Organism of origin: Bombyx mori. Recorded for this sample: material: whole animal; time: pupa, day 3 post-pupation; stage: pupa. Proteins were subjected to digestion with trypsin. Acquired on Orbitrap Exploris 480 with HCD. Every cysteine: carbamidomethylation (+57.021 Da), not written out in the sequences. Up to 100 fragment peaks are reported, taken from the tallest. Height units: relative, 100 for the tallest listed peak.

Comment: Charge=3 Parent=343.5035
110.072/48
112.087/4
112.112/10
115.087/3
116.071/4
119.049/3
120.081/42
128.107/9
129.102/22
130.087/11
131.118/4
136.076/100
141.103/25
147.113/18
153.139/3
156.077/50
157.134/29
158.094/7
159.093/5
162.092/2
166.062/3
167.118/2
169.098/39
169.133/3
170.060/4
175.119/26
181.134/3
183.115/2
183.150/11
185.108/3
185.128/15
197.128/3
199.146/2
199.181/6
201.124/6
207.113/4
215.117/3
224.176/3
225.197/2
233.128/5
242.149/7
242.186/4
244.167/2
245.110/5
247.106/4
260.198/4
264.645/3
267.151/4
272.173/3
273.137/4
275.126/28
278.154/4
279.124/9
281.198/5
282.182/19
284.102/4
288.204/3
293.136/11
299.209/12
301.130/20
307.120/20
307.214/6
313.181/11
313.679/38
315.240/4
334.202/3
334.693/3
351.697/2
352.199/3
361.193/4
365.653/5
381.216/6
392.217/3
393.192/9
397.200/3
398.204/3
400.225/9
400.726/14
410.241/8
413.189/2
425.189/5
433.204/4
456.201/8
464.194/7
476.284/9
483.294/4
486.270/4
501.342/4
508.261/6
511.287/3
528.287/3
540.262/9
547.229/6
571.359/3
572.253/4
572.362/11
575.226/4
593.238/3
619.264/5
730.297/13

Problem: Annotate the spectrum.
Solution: y1 +H at 156.077, y2 +H at 293.136, y3 +Y at 456.201, y4 +Y at 619.264, b2 +PA at 169.098, b3 +L at 282.182, b4 +Q at 410.241, y2-H2O at 275.126, y5-NH3 at 730.297, y5-NH3(2+) at 365.653, a2 at 141.103, int(YYH) at 464.194, immonium H at 110.072, immonium Y at 136.076

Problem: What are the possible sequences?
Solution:
1. PALQYYHH (confidence 99%)